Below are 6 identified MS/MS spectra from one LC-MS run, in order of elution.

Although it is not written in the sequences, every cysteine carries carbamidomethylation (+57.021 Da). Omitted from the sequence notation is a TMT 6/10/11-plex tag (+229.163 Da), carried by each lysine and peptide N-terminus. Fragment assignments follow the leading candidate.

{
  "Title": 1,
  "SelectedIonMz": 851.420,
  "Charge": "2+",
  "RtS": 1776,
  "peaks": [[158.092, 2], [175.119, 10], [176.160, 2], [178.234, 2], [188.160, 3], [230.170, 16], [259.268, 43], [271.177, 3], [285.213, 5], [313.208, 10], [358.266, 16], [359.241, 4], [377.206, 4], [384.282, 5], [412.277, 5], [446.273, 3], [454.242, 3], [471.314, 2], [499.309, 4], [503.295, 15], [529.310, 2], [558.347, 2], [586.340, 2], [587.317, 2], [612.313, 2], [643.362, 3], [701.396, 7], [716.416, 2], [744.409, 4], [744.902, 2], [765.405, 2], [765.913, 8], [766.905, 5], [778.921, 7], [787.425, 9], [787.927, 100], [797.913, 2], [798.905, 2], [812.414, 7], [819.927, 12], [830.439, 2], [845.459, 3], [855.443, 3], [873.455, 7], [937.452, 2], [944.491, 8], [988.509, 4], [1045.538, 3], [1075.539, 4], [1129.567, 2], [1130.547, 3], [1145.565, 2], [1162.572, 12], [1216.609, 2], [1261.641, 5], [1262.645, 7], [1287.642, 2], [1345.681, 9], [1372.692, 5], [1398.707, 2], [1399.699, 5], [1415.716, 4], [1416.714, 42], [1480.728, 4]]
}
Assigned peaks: 158.092 is y1-17 | 175.119 is y1 | 230.170 is tag ion | 271.177 is y2-17 | 359.241 is y3 | 377.206 is b1 | 412.277 is b2-64 | 446.273 is y4 | 499.309 is b3-64 | 529.310 is y5-64 | 586.340 is b4-64 | 643.362 is b5-64 | 701.396 is y7-64 | 744.409 is b6-64 | 830.439 is y8-64 | 873.455 is b7-64 | 937.452 is b7 | 944.491 is b8-64 | 988.509 is y10-64 | 1045.538 is b9-64 | 1075.539 is y11-64 | 1162.572 is y12-64 | 1261.641 is y13-64 | 1262.645 is y13-64 isotope
Putative peptide: M[Oxidation]VSSGTEATM[Oxidation]SALR
Reliability: good
Lower-ranked matches: n/a

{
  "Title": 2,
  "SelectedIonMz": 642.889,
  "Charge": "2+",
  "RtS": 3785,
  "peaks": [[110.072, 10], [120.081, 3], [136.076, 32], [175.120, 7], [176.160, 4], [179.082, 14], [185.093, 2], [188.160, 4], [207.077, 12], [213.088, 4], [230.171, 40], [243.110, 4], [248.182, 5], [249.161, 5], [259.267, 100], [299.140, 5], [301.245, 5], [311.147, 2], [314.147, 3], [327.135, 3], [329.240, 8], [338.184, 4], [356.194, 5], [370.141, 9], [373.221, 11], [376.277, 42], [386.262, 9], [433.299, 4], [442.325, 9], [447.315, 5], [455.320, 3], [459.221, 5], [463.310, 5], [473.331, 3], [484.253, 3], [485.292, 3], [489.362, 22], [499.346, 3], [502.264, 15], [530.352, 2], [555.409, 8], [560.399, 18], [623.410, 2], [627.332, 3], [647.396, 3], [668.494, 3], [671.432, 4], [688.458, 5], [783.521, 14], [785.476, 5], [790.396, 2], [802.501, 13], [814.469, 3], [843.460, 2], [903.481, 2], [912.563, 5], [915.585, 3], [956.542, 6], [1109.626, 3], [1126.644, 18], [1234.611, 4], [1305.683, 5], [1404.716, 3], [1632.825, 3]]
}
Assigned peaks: 175.120 is y1 | 230.171 is tag ion | 301.245 is a1 | 329.240 is b1 | 356.194 is y3-17 | 373.221 is y3 | 442.325 is b2 | 484.253 is y4-18 | 502.264 is y4 | 555.409 is b3 | 668.494 is b4 | 783.521 is b5 | 843.460 is y7 | 912.563 is b6 | 956.542 is y8
Putative peptide: VLILDEPTR
Reliability: firm
Lower-ranked matches: n/a

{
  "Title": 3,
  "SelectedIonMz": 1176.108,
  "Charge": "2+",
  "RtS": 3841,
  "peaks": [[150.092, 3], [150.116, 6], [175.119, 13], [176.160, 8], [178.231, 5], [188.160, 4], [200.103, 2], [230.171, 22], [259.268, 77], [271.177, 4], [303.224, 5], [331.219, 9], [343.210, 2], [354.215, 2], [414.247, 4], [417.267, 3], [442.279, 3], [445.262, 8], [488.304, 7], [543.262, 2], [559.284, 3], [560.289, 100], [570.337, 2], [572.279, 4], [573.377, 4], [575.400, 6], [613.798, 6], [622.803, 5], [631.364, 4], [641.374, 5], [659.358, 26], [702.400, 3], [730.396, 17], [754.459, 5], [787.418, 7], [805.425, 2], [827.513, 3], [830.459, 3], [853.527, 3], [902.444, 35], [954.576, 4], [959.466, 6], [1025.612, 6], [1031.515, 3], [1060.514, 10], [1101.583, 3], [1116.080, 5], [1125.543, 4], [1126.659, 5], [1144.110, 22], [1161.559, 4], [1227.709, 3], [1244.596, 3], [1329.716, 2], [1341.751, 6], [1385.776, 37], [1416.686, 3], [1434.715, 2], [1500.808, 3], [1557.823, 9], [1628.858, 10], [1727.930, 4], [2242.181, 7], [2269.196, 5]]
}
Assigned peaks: 175.119 is y1 | 200.103 is int(AQ) | 230.171 is tag ion | 271.177 is y2-17 | 303.224 is a1 | 331.219 is b1 | 417.267 is a2 | 442.279 is y4-64 | 445.262 is b2 | 543.262 is b3-17 | 560.289 is b3 | 570.337 is y5-64 | 631.364 is a4 | 641.374 is y6-64 | 659.358 is b4 | 702.400 is a5 | 730.396 is b5 | 754.459 is y7-64 | 787.418 is b6 | 853.527 is y8-64 | 902.444 is b7 | 954.576 is y9-64 | 959.466 is b8 | 1025.612 is y10-64 | 1060.514 is b9 | 1126.659 is y11-64 | 1144.110 is p-64^2 | 1161.559 is b10 | 1227.709 is y12-64 | 1244.596 is b11-18 | 1385.776 is y14-64 | 1416.686 is b13-18 | 1500.808 is y15-64 | 1557.823 is y16-64 | 1628.858 is y17-64 | 1727.930 is y18-64
Putative peptide: TNDVAGDGTTTATVLAQAM[Oxidation]IR
Reliability: firm
Lower-ranked matches: n/a

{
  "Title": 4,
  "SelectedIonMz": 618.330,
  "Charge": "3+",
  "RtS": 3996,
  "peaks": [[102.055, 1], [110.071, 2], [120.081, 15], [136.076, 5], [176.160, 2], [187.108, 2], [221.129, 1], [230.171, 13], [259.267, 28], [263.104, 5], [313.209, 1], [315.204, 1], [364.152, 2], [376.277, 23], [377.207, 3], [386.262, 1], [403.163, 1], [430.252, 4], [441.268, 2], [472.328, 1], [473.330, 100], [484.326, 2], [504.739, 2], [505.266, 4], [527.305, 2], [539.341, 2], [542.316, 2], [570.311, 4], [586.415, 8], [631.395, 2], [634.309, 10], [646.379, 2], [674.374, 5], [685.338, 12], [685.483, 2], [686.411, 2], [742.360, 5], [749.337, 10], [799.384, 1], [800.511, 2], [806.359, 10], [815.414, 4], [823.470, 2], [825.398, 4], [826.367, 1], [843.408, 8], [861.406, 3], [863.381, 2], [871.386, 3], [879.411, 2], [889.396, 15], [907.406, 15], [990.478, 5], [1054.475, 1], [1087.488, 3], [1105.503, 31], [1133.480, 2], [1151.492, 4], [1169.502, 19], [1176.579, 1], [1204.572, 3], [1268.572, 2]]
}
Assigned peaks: 102.055 is Imm-E | 120.081 is Imm-F | 230.171 is tag ion | 263.104 is int(FD) | 364.152 is int(TFD) | 376.277 is y1 | 377.207 is b1 | 441.268 is b2-64 | 473.330 is y2 | 505.266 is b2 | 570.311 is b3-64 | 586.415 is y3 | 634.309 is b3 | 685.483 is y4 | 800.511 is y5 | 889.396 is b6-17 | 1151.492 is b8-17
Putative peptide: M[Oxidation]QENGTFDVLPK
Reliability: good
Lower-ranked matches: n/a

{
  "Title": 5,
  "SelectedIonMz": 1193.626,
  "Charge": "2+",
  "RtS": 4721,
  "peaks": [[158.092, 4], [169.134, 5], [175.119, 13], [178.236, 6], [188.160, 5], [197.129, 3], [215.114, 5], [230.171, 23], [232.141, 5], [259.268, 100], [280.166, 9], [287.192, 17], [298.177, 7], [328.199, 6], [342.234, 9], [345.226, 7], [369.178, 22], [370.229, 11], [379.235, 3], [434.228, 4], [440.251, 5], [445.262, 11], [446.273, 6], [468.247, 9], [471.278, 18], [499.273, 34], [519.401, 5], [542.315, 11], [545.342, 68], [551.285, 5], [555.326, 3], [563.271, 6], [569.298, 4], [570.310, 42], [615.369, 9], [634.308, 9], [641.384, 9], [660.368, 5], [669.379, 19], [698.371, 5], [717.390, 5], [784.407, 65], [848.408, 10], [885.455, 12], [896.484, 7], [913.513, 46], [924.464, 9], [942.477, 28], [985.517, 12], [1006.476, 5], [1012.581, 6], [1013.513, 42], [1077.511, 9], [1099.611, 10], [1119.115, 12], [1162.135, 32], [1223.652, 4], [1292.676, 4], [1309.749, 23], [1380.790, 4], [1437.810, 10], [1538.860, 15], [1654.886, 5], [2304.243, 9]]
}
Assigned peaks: 158.092 is y1-17 | 175.119 is y1 | 215.114 is y2-17 | 230.171 is tag ion | 232.141 is y2 | 280.166 is int(PIS-18) | 287.192 is b1 | 298.177 is int(PIS) | 328.199 is y3-17 | 345.226 is y3 | 369.178 is int(PVGD) | 370.229 is b2-64 | 434.228 is b2 | 446.273 is y4 | 468.247 is int(PVGDV) | 499.273 is b3-64 | 545.342 is y5 | 563.271 is b3 | 569.298 is int(PVGDVT) | 570.310 is b4-64 | 634.308 is b4 | 660.368 is y6 | 669.379 is b5-64 | 717.390 is y7 | 784.407 is b6-64 | 848.408 is b6 | 885.455 is b7-64 | 896.484 is y9-17 | 913.513 is y9 | 942.477 is b8-64 | 1006.476 is b8 | 1012.581 is y10 | 1013.513 is b9-64 | 1077.511 is b9 | 1099.611 is y11 | 1223.652 is b11-64 | 1309.749 is y13 | 1380.790 is y14 | 1437.810 is y15 | 1538.860 is y16
Putative peptide: GM[Oxidation]EAVDTGAPISVPVGDVTLGR
Reliability: firm
Lower-ranked matches: n/a

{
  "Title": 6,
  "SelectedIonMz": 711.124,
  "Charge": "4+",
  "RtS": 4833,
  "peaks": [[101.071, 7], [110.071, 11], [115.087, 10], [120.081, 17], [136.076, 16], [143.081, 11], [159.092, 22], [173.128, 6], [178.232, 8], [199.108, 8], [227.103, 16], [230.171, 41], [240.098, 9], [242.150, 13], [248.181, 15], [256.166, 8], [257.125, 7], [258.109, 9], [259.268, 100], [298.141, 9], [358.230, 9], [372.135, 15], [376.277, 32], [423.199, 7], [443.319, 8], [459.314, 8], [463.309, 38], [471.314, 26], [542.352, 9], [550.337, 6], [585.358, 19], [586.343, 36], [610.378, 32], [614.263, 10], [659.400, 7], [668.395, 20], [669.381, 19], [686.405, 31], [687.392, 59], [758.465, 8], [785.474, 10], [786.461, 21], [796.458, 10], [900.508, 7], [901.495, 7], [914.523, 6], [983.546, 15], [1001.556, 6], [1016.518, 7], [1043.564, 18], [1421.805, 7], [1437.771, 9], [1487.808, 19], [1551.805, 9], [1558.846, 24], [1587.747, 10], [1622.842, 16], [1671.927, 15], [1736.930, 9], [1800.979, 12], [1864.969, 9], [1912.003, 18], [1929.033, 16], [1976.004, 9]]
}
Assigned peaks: 101.071 is Imm-Q | 230.171 is tag ion | 358.230 is b2 | 376.277 is y1 | 443.319 is a3 | 459.314 is y2-64 | 471.314 is b3 | 585.358 is b4 | 668.395 is b5-18 | 669.381 is b5-17 | 686.405 is b5 | 785.474 is b6 | 1437.771 is y8-64 | 1551.805 is y9-64 | 1622.842 is y10-64 | 1864.969 is y12-64
Putative peptide: AGINTVQELANKTEEDM[Oxidation]M[Oxidation]K
Reliability: good
Lower-ranked matches: n/a

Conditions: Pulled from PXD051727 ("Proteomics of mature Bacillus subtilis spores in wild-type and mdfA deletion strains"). Biological source: Bacillus subtilis PY79. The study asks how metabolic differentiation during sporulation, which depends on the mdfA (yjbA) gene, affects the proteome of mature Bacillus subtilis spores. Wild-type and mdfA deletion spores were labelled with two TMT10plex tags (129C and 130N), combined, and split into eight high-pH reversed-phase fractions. Recorded for this sample: strain: PY79; material: mature spores; extract: high pH reversed-phase peptide fraction; fraction: 3. Proteolytic enzyme: trypsin. Instrument used: Orbitrap Fusion.